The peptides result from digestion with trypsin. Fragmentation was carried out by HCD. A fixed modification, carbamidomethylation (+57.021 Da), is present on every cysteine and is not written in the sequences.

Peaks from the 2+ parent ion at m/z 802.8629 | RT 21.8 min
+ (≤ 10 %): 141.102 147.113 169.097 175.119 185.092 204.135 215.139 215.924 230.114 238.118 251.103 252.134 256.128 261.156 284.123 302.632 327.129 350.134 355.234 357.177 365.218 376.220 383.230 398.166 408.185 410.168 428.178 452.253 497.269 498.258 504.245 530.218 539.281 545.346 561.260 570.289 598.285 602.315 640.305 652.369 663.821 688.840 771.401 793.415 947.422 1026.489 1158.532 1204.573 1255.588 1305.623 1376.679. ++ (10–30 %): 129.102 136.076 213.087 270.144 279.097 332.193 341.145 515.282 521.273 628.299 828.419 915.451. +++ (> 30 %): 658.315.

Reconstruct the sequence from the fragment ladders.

Given a precursor m/z of 802.8629 and a charge of 2+, the neutral mass equals 1603.711 Da.

With water plus a proton (19.018) as the starting point, the y ladder from the C-terminus reads:
y1 147.113: +128.095 = K
y2 204.135: +57.022 = G
y3 261.156: +57.021 = G
y4 332.193: +71.037 = A
y6 504.245: +172.052 = possibly D + G (order not shown)
y7 561.260: +57.015 = G
y8 658.315: +97.055 = P
y9 771.401: +113.086 = L/I
y10 828.419: +57.018 = G
y11 915.451: +87.032 = S
y13 1158.532: +243.081 = possibly D + Q, or E + N, or G + W (order not shown)
y14 1255.588: +97.056 = P
Intact peptide (MH+) less the final y ion: 349.13 = possibly W + Y (order not shown)

b series from the N-terminal end, starting value H+ (1.007):
b2 279.097: +278.090 = possibly D + Y, or F + M, or M + M(+15.99) (order not shown)
b3 350.134: +71.037 = A

So far the sequence reads [278.090]AP[243.081]SGLPG[172.052]AGGK, with masses in place of the unread parts. Leu and Ile weigh the same, so both are written L.

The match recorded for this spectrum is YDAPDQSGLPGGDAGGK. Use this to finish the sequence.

278.090 Da is YD, whose residues add up to 278.090.
243.081 Da is DQ, whose residues add up to 243.086.
172.052 Da is GD, whose residues add up to 172.048.
Total: 1603.711 Da calculated, 1603.711 Da from the precursor.

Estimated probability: 0.99
Labelled peaks: y8 (658.315), b2 (279.097), y1-H2O (129.102), y4 (332.193), y11 (915.451), PDQ internal (341.145), y10 (828.419), Y immonium (136.076), PD internal (213.087), y14^2 (628.299), y8-H2O (640.305), a2 (251.103), y3 (261.156), AP internal (169.097), y12-NH3 (1026.489), y13 (1158.532), b3 (350.134), y6 (504.245), y14 (1255.588), PGGD internal (327.129), y9 (771.401), PDQSGL internal (598.285), y7 (561.260), PD-CO internal (185.092), AP-CO internal (141.102), PDQS internal (428.178), y15^2 (663.821), y2 (204.135), PGGDA internal (398.166), DAP internal (284.123), y1 (147.113)